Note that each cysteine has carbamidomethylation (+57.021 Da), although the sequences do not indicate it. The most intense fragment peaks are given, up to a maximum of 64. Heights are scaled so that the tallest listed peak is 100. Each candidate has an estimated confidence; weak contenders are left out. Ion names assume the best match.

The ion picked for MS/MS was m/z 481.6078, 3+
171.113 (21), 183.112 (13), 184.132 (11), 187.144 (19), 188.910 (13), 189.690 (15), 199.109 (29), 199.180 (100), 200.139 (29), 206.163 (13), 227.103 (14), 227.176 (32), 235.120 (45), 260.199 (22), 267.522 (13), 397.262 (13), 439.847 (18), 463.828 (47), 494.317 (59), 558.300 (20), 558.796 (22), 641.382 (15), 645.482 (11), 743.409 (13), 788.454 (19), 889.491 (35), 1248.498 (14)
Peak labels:
171.113  internal TP-28
199.109  internal TP
199.180  a2
227.103  internal PE
227.176  b2
235.120  internal PH
260.199  y2
397.262  y3
494.317  y4
558.300  y9^2
641.382  y5
788.454  y6
889.491  y7
Proposed peptide: LITPETFFPHLK
Reliability: 99%
Modifications: none; Matched intensity: 63%

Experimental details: Recorded for this sample: organism: Plasmodium falciparum; strain: NF54; extract: streptavidin pull-down of biotinylated proteins; method: nanoLC-MS/MS Orbitrap Exploris 480 DDA positive mode. Enzymatic digestion was performed using trypsin. For these spectra the fragmentation method was HCD.